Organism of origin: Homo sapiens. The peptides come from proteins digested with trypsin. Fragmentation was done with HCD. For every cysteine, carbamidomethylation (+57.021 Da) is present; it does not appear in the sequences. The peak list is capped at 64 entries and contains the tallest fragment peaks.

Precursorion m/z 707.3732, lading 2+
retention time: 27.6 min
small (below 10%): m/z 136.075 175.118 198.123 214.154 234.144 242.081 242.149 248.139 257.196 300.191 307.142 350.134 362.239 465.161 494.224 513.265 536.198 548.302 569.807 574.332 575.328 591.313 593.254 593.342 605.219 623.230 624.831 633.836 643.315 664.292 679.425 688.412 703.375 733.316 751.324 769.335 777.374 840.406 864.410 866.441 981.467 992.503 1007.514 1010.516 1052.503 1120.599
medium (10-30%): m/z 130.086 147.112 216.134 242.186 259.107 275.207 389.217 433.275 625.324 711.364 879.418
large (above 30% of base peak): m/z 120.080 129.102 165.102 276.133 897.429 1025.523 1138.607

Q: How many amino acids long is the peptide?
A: 12 residues long.

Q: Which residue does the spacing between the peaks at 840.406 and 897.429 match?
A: The gap amounts to 57.023; the matching residue is glycine (G) at residue mass 57.021.

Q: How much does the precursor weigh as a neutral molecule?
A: That works out to 1412.732 Da: (m/z − 1.00728) × 2.

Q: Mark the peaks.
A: y1 +K 147.112; y2 +K 275.207; y3 +S 362.239; y4 +A 433.275; y5 +D 548.302; y6 +Y 711.364; y7 +E 840.406; y8 +G 897.429; y9 +K 1025.523; y9 2+ 513.265; y10 +L 1138.607; y10 2+ 569.807; y11 2+ +Q 633.836; b2 +FQ 276.133; b3 +L 389.217; b5 +KG 574.332; b6 +E 703.375; b7 +Y 866.441; b8 +D 981.467; b9 +A 1052.503; y1-H2O 129.102; y1-NH3 130.086; y2-H2O 257.196; y8-H2O 879.418; y9-H2O 1007.514; y10-H2O 1120.599; y11-H2O 2+ 624.831; b2-NH3 259.107; a2 248.139; internal SK-H2O 198.123; internal QL-CO 214.154; internal SK 216.134; internal QL 242.149; internal LK 242.186; internal GEY 350.134; internal GEYD 465.161; immonium F 120.080; immonium Y 136.075

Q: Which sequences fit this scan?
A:
* FQLKGEYDASKK (0.99)